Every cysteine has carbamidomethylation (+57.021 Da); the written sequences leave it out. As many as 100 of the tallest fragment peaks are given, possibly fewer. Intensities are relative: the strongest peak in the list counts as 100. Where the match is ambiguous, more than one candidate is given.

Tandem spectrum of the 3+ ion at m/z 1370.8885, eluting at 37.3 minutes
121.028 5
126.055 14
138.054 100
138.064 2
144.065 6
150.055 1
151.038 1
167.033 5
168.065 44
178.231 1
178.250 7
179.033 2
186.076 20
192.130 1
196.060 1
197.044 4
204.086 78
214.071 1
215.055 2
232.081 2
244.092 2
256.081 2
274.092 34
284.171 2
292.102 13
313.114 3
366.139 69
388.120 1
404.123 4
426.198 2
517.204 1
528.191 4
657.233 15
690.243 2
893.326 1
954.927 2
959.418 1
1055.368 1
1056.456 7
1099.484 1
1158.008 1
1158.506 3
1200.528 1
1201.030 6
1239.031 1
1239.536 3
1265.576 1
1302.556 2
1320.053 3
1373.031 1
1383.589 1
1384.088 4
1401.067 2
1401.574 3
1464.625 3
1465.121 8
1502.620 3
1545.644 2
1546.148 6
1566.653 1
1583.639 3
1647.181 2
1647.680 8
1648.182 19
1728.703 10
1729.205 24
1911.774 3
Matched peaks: nothing assigned
ID: no reliable match
Observed mass: 4109.644 Da

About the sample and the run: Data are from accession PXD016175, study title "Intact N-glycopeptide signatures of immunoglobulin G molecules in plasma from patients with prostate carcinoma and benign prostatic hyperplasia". The specimen is from Homo sapiens. Protease: trypsin. Acquired on Orbitrap Fusion Lumos with HCD.